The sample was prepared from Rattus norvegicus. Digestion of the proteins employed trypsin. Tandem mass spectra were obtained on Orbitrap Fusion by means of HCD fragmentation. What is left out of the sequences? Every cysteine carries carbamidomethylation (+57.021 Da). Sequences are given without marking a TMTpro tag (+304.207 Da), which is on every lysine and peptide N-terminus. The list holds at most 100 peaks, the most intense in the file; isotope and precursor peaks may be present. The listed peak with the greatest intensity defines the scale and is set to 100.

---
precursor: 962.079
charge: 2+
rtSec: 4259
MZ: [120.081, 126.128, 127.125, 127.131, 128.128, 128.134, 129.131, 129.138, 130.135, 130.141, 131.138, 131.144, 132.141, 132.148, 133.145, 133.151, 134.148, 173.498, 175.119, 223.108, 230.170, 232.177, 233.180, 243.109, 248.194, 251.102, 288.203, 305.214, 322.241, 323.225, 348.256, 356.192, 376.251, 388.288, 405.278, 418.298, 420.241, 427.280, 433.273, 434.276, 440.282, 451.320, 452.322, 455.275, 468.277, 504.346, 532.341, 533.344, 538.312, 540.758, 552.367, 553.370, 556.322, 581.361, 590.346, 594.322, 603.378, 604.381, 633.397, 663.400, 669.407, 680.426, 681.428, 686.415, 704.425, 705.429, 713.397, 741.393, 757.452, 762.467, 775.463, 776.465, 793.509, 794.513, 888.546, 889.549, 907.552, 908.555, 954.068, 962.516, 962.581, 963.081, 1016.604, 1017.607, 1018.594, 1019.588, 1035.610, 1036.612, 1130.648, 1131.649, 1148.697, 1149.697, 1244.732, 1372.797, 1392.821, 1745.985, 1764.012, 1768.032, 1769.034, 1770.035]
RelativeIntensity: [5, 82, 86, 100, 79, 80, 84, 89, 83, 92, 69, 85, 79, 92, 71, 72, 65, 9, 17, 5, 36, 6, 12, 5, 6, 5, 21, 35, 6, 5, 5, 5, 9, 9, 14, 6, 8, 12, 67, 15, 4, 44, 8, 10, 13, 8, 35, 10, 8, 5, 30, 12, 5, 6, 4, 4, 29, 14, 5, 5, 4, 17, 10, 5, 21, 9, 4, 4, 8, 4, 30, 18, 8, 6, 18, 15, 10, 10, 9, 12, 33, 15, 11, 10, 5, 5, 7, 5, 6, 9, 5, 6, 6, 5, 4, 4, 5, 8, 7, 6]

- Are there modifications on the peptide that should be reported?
  The answer is no.

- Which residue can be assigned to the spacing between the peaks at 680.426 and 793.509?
  Difference 113.083, in line with leucine or isoleucine (L/I) (residue mass 113.084).

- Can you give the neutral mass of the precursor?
  Evaluating 2 × (m/z − 1.00728) gives 1922.143 Da.

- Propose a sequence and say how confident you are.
  QVATALQNLQTK, 0.99

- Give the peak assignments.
  y1+ 451.320
y2+ 552.367
y3+ 680.426
y4+ 793.509
y5+ 907.552
y6+ 1035.610
y7+ 1148.697
b1+ 433.273
b2+ 532.341
b3+ 603.378
b4+ 704.425
b5+ 775.463
b6+ 888.546
b7+ 1016.604
b8+ 1130.648
y3-NH3+ 663.400
b4-H2O+ 686.415
b5-H2O+ 757.452
a1+ 405.278
a2+ 504.346
int(QN) 243.109
int(LQN) 356.192
tag ion 305.214
tag reporter 126.128
tag reporter 127.125
tag reporter 127.131
tag reporter 128.128
tag reporter 128.134
tag reporter 129.131
tag reporter 129.138
tag reporter 130.135
tag reporter 130.141
tag reporter 131.138
tag reporter 131.144
tag reporter 132.141
tag reporter 132.148
tag reporter 133.145
tag reporter 133.151
tag reporter 134.148
b1+ isotope 434.276
y1+ isotope 452.322
b2+ isotope 533.344
y2+ isotope 553.370
b3+ isotope 604.381
y3+ isotope 681.428
b4+ isotope 705.429
b5+ isotope 776.465
y4+ isotope 794.513
b6+ isotope 889.549
y5+ isotope 908.555
b7+ isotope 1017.607
y6+ isotope 1036.612
y7+ isotope 1149.697

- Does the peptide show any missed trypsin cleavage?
  There are none.

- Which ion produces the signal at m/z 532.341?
  At m/z 532.341 the ion is b2+, which denotes the first 2 residues (QV), charge 1+.

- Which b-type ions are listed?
  b1, b2, b3, b4, b5, b6, b7 and b8.